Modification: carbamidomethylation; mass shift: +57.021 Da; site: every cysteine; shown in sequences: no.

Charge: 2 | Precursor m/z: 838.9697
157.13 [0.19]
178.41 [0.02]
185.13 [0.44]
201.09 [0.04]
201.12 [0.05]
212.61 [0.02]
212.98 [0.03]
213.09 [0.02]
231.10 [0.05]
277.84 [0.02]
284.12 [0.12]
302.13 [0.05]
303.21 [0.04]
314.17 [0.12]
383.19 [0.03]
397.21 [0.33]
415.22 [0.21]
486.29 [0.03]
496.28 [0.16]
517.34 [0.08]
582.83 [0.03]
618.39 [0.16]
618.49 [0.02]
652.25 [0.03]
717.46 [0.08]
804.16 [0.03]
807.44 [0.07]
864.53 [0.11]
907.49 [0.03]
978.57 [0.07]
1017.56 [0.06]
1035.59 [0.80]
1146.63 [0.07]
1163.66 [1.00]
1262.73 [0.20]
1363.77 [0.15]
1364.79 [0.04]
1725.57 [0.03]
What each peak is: y2 +RK (303.21); y4 +TL (517.34); y5 +T (618.39); y6 +V (717.46); y7 +F (864.53); y8 +N (978.57); y9 +G (1035.59); y10 +Q (1163.66); y11 +V (1262.73); y12 +T (1363.77); b2 +LA (185.13); b3 +E (314.17); b4 +T (415.22); y10-NH3 (1146.63); b4-H2O (397.21); b5-H2O (496.28); a2 (157.13); internal AE (201.09); internal TV (201.12); internal ET-H2O (213.09); internal ET (231.10); internal AET-H2O (284.12); internal AET (302.13)
Match: LAETVQGNFVTTLRK [0.99]
Mods: none; Calculated mass: 1675.9257 Da; Error: -0.5 ppm; From protein: Putative carbon-nitrogen hydrolase (NVIE_020370, A0A060HI87); Residues: 59-73; Order taken from the database: L1-A2, T12-L13, R14-K15

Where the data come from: Taxon: Nitrososphaera viennensis EN76. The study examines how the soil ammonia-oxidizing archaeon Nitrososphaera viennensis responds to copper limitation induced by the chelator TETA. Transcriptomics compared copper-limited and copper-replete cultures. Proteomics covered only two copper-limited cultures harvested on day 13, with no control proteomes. Conditions of this sample: strain: EN76; material: cells; treatment: copper limitation (TETA chelator); time: 13 days; extract: TRIzol protein extract. The proteins underwent trypsin digestion. Acquisition instrument: Q Exactive Plus. The software merged each recognised isotope cluster into one peak at charge 1.